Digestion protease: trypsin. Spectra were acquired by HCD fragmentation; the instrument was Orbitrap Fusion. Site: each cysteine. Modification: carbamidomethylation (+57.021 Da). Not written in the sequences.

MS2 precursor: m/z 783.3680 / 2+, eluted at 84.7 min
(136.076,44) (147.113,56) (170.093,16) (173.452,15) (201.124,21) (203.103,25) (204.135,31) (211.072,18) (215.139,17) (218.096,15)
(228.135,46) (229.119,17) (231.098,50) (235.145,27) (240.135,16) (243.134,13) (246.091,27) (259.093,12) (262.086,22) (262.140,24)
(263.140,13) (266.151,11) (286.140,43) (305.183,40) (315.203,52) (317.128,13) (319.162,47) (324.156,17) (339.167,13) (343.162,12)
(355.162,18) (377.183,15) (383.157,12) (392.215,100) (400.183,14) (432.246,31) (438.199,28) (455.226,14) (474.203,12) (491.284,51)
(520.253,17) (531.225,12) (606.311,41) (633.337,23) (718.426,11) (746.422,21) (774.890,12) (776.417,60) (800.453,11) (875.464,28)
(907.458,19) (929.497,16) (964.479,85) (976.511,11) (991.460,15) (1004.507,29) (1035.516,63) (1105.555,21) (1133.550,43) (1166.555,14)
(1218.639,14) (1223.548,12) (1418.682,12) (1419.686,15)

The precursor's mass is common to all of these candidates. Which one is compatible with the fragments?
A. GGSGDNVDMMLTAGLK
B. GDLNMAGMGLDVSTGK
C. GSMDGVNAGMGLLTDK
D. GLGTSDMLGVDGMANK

Result: B, GDLNMAGMGLDVSTGK.

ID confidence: 99%
Ion assignments:
147.113  y1
204.135  y2
246.091  internal GMG
286.140  b3
305.183  y3
317.128  internal NMA
343.162  internal DLN
383.157  b4-NH3
392.215  y4
400.183  b4
474.203  internal DLNM
491.284  y5
531.225  b5
606.311  y6
776.417  y8
907.458  y9
964.479  y10
1035.516  y11
1166.555  y12
Likely interfering peptide: RSFEIIEEELGDK, charge 2, m/z 782.90; its peaks: y2 262.140, y3 319.162, y4 432.246, b4 520.253, b5 633.337, b6 746.422, b7 875.464, b8 1004.507, b9 1133.550, b12 1418.682